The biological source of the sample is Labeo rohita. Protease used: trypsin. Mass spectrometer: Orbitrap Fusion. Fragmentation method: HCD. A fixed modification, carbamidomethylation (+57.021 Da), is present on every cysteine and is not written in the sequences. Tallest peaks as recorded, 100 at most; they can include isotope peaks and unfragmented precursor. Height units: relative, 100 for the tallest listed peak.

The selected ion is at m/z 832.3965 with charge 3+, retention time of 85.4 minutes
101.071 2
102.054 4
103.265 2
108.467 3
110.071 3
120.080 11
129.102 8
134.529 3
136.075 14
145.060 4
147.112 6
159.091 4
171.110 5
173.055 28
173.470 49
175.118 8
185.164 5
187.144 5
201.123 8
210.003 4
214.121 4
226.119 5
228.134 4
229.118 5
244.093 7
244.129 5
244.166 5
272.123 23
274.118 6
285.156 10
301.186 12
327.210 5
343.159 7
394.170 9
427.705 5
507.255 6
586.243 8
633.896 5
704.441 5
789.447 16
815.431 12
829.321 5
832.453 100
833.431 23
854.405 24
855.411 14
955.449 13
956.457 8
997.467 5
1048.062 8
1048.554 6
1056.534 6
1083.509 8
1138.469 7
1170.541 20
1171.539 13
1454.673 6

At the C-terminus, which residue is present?
Lysine, K.

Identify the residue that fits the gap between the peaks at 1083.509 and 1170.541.
Here the gap is 87.032, a match for serine (S) with its residue mass of 87.032.

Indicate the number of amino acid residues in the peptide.
24 amino acid residues.

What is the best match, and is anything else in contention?
- [Carbamyl]-EVANEGDALVAGGVSQTPSYLSCK - very likely

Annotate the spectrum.
147.112 = y1 | 394.170 = y3 | 507.255 = y4 | 854.405 = y7 | 427.705 = y7²⁺ | 955.449 = y8 | 1083.509 = y9 | 1170.541 = y10 | 1454.673 = y14 | 173.055 = b1 | 272.123 = b2 | 343.159 = b3 | 586.243 = b5 | 829.321 = b8 | 129.102 = y1-H2O | 145.060 = a1 | 244.129 = a2 | 171.110 = int(VA) | 201.123 = int(LS) | 228.134 = int(VAG) | 244.093 = int(NE) | 285.156 = int(VAN) | 101.071 = immonium Q | 102.054 = immonium E | 136.075 = immonium Y | 855.411 = y7 isotope | 956.457 = y8 isotope | 1171.539 = y10 isotope

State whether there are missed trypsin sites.
Missed sites: 0.

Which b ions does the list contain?
b1, b2, b3, b5 and b8.

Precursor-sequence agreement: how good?
From the calculated m/z, 832.3955, an error of +1.2 ppm follows.

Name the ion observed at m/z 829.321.
At m/z 829.321 the ion is b8, which denotes the first 8 residues (EVANEGDA), charge 1+.